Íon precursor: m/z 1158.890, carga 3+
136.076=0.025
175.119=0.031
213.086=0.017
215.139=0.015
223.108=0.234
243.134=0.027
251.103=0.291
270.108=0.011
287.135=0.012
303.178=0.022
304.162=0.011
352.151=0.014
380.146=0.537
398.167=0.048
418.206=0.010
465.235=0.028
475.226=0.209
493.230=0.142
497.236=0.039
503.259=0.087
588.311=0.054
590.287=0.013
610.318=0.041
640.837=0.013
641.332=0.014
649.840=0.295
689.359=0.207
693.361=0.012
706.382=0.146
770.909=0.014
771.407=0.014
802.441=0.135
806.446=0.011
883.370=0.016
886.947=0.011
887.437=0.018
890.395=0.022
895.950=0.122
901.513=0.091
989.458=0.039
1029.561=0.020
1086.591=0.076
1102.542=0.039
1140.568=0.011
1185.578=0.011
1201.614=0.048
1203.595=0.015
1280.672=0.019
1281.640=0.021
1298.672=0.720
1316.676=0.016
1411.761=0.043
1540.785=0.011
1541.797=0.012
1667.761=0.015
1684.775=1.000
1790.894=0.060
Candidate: FENEMATAASSSSLEKSYELPDGQVITIGNER picked at isotope +1
Est. probability: 0.90
Molecular formula: C147H233N39O56S | Calculated monoisotopic mass: 3472.6304 Da | Bonds covered: 15 of 31 | Measured neutral mass: 3473.648 Da (M+1 peak) | Stretches of unproven order: F1-K16, S17-Y18
Assigned peaks:
| m/z | ion |
|---|---|
| 1298.67 | y12 |
| 380.15 | SYE internal |
| 649.84 | y12 2+ |
| 251.10 | SY internal |
| 223.11 | SY-CO internal |
| 475.23 | y4 |
| 689.36 | y6 |
| 706.38 | y13 2+ |
| 493.23 | SYEL internal |
| 802.44 | y7 |
| 895.95 | y16 2+ |
| 901.51 | y8 |
| 1086.59 | y10 |
| 1790.89 | y16 |
| 588.31 | y5 |
| 398.17 | PDGQ internal |
| 1201.61 | y11 |
| 1411.76 | y13 |
| 610.32 | PDGQVI internal |
| 497.24 | PDGQV internal |
| 175.12 | y1 |
| 243.13 | LE internal |
| 136.08 | imm. Y |
| 1281.64 | y12-NH3 |
| 1029.56 | y9 |
| 1280.67 | y12-H2O |
| 887.44 | y16-NH3 2+ |
| 213.09 | PD internal |
| 215.14 | IT internal |
| 771.41 | y14 2+ isotope |
| 641.33 | y12-NH3 2+ |
| 770.91 | y14 2+ |
| 640.84 | y12-H2O 2+ |
| 287.14 | y2-NH3 |
| 304.16 | y2 |
| 886.95 | y16-H2O 2+ |
| 270.11 | PDG internal |
| 418.21 | y3 |

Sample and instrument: Species: Homo sapiens. Sample details: material: cell line. Fragmentation technique: HCD.